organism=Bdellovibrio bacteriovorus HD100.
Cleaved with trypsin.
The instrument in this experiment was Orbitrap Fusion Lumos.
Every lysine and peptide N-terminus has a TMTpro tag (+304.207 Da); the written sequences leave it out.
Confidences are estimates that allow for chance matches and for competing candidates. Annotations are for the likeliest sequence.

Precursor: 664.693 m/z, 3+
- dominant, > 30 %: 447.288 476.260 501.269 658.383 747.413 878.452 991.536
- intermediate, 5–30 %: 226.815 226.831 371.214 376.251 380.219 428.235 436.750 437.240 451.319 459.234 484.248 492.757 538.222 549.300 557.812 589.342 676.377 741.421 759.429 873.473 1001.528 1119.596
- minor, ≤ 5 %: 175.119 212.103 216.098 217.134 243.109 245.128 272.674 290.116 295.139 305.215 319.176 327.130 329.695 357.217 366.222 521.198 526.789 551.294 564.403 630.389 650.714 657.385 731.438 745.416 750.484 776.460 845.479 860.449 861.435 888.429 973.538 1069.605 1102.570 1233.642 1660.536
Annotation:
175.12: y(1)
212.10: internal PN
216.10: internal NT
217.13: internal PF-CO
243.11: internal NQ
245.13: internal PF
290.12: internal MAS
305.22: tag ion
376.25: b(1)
447.29: b(2)
459.23: y(4)-NH3
476.26: y(4)
551.29: y(10)-H2O(2+)
589.34: y(5)
630.39: a(4)
658.38: b(4)
676.38: y(6)
731.44: a(5)
741.42: b(5)-H2O
747.41: y(7)
759.43: b(5)
845.48: a(6)
860.45: y(8)-H2O
861.44: y(8)-NH3
873.47: b(6)
878.45: y(8)
973.54: a(7)
991.54: y(9)
1001.53: b(7)
1102.57: y(10)-NH3
1119.60: y(10)
1233.64: y(11)
First choice: AAPNTNQLMASLPFGR (secure)
Formula: C81[13C]7H143N23[15N]2O25S
Calculated mass: 1991.0583 Da
Explained intensity: 69%
Bond coverage: 12 of 15
Protein's organism: Bdellovibrio bacteriovorus
Neutral mass: 1991.057 Da
Order not shown by the fragments: P3-N4, P13-G15